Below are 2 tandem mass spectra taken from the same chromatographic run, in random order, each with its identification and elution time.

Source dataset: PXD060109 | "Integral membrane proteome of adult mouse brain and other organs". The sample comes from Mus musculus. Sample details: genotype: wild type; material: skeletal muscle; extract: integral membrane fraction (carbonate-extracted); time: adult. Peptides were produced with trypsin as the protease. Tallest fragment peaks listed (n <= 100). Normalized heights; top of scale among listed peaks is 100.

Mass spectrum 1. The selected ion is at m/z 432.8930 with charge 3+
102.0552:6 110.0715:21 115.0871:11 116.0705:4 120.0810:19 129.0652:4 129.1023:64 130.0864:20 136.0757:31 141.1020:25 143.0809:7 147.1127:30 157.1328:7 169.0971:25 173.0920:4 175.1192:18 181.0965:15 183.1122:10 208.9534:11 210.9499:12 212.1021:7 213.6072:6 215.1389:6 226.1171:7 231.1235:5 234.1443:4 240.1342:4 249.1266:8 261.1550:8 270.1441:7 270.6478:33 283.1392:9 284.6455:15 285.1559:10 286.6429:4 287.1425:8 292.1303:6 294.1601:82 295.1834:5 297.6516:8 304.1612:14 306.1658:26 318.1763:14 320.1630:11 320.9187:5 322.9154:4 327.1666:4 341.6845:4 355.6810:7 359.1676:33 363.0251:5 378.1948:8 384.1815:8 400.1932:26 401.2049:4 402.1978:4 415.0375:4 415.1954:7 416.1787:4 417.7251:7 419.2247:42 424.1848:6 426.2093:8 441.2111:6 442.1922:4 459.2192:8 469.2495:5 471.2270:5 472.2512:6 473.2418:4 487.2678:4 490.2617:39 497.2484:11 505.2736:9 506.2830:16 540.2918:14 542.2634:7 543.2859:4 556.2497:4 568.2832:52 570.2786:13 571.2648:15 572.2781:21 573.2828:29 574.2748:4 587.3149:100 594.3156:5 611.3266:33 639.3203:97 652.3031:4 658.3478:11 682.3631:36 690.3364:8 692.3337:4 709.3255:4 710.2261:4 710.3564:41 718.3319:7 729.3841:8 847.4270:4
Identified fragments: internal AA-CO = 115.0871, b2 = 129.0652, y1-H2O = 129.1023, y1-NH3 = 130.0864, internal PA-CO = 141.1020, internal AA = 143.0809, y1 = 147.1127, internal PA = 169.0971, internal AT = 173.0920, internal PAA = 240.1342, b5^2 = 249.1266, y2 = 261.1550, internal PAT = 270.1441, b6^2 = 284.6455, y6-H2O^2 = 285.1559, y6^2 = 294.1601, y3 = 318.1763, b7^2 = 320.1630, internal PATG = 327.1666, b8^2 = 355.6810, b4 = 400.1932, y4-NH3 = 402.1978, y4 = 419.2247, internal GRDP = 426.2093, internal PATGN = 441.2111, a5 = 469.2495, y5-H2O = 472.2512, y5 = 490.2617, b5 = 497.2484, a6 = 540.2918, b6 = 568.2832, y6 = 587.3149, a7 = 611.3266, b7 = 639.3203, y7 = 658.3478, a8 = 682.3631, b8 = 710.3564, y8 = 729.3841
Candidates:
  AGRDPAAAPATGNK (confident, 99%)
RT: 20.5 min

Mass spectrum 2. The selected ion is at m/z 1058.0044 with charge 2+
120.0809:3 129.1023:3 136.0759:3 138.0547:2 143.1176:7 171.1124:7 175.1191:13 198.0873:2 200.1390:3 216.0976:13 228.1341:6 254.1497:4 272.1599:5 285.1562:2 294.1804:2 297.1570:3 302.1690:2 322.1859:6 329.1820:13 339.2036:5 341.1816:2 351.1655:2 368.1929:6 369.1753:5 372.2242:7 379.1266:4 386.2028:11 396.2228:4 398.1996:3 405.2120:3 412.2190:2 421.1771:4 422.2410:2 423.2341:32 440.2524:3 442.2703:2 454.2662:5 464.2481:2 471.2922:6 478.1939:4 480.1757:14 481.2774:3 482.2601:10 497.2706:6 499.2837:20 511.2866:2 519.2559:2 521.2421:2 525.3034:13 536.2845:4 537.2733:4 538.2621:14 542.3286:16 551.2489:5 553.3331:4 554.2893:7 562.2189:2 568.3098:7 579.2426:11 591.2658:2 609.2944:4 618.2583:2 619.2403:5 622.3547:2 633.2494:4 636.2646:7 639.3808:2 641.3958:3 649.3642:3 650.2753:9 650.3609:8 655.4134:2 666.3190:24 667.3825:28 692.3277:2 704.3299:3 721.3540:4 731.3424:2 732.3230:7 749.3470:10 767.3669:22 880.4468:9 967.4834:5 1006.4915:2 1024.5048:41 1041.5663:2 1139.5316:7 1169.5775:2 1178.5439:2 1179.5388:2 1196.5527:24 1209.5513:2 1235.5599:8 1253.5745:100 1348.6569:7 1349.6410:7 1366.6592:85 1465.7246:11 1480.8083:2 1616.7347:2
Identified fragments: imm F = 120.0809, a2 = 143.1176, b2 = 171.1124, y1 = 175.1191, internal TN-H2O = 198.0873, internal NL-CO = 200.1390, internal TN = 216.0976, internal NL = 228.1341, b3-H2O = 254.1497, b3 = 272.1599, internal SLT = 302.1690, y2 = 322.1859, internal ITN = 329.1820, b4-H2O = 368.1929, b4-NH3 = 369.1753, internal NLC(+47.98) = 379.1266, b4 = 386.2028, internal C(+47.98)VIG = 421.1771, y3 = 423.2341, a5 = 471.2922, internal NLC(+47.98)V = 478.1939, internal TNLC(+47.98) = 480.1757, b5-H2O = 481.2774, b5-NH3 = 482.2601, b5 = 499.2837, y4 = 538.2621, y5 = 609.2944, b6-NH3 = 633.2494, b6 = 650.2753, y6 = 666.3190, a7 = 721.3540, b7-H2O = 731.3424, b7-NH3 = 732.3230, b7 = 749.3470, y7 = 767.3669, y8 = 880.4468, y9 = 967.4834, y10-H2O = 1006.4915, y10 = 1024.5048, y11 = 1139.5316, y12-H2O = 1178.5439, y12-H2O+i = 1179.5388, y12 = 1196.5527, b13 = 1235.5599, y13 = 1253.5745, y14-NH3 = 1349.6410, y14 = 1366.6592, y15 = 1465.7246
Candidates:
  GITNLC(+47.98)VIGGDGSLTGADTFR (fairly confident, 90%)
RT: 127.3 min